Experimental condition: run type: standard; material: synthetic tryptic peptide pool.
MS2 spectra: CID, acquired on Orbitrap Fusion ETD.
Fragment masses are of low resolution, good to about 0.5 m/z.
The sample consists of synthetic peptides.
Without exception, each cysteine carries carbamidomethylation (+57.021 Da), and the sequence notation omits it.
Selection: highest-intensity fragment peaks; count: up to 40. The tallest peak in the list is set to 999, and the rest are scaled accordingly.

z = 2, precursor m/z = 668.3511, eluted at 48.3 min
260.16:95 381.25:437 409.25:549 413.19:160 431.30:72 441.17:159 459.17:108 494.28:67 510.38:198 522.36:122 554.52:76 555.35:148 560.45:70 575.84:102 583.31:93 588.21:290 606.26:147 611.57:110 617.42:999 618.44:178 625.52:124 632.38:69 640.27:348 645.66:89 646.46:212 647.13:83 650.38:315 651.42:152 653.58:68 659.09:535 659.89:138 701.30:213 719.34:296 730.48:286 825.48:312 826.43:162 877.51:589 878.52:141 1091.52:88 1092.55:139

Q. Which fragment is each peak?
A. [(617.42, "y5"), (730.48, "y6 +I"), (877.51, "y7 +F"), (1091.52, "y9 +DV"), (459.17, "b4"), (606.26, "b5 +F"), (719.34, "b6 +I"), (1092.55, "b9 +PLY"), (441.17, "b4-H2O"), (588.21, "b5-H2O"), (701.30, "b6-H2O"), (431.30, "a4"), (659.09, "parent-H2O²⁺"), (618.44, "y5 M+1"), (878.52, "y7 M+1")]

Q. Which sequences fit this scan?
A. EDDVFIPLYPK
P(correct): 99%

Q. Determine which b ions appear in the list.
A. b4, b5, b6 and b9.

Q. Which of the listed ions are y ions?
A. y5, y6, y7 and y9.

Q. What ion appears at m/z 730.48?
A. m/z 730.48 is y6: the last 6 residues (IPLYPK), charge 1+.

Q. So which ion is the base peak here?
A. Ion y5 is the peak at m/z 617.42: the last 5 residues (PLYPK), charge 1+.